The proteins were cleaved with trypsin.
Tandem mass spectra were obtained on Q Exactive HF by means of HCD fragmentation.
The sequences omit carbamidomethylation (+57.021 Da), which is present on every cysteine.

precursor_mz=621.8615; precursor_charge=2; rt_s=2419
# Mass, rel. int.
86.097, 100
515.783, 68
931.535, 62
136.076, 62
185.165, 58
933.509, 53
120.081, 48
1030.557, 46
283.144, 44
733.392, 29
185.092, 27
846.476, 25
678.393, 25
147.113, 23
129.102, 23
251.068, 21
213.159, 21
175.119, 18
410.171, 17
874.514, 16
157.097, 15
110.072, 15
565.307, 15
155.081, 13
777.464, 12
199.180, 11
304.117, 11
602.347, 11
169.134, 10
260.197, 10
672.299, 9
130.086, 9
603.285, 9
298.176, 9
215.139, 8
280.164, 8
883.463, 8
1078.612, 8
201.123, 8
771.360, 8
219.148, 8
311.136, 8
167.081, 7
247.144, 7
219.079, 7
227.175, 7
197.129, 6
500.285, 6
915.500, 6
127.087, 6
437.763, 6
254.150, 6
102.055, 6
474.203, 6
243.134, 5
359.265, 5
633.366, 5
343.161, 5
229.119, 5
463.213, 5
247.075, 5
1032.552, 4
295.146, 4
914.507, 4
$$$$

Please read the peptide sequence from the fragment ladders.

Neutral mass 1241.708 Da (precursor m/z 621.8615, 2+).

y series, C-terminal residue first, counted from water plus a proton (19.018):
y1 147.113: +128.095 = K
y2 260.197: +113.084 = L/I
y3 359.265: +99.068 = V
y5 602.347: +243.082 = a gap (could be D + Q, or E + N, or G + W, in either order)
y6 733.392: +131.045 = M
y7 846.476: +113.084 = L/I
y8 933.509: +87.033 = S
y9 1030.557: +97.048 = P
Beyond the last y ion, up to the whole peptide (MH+): 212.16 = a gap (could be L/I + V, in either order)

Sequence with mass gaps: <gap 212.16>PSLM<gap 243.082>VLK. Read L as L or I.

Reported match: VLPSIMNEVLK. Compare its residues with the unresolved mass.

VL accounts for the 212.16 gap (calc. 212.152).
NE accounts for the 243.082 gap (calc. 243.086).
Total: 1241.705 Da calculated, 1241.708 Da from the precursor.

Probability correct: 0.99
Fragment ions:
* 86.097 = imm. L/I
* 102.055 = imm. E
* 129.102 = y1-H2O+
* 130.086 = y1-NH3+
* 147.113 = y1+
* 157.097 = internal PS-CO
* 167.081 = internal PS-H2O
* 185.092 = internal PS
* 185.165 = a2+
* 201.123 = internal SI
* 213.159 = b2+
* 229.119 = internal EV
* 260.197 = y2+
* 280.164 = internal LPS-H2O
* 298.176 = internal LPS
* 343.161 = internal NEV
* 359.265 = y3+
* 474.203 = internal MNEV
* 515.783 = y9++
* 602.347 = y5+
* 672.299 = internal PSIMNE
* 733.392 = y6+
* 846.476 = y7+
* 915.500 = y8-H2O+
* 933.509 = y8+
* 1030.557 = y9+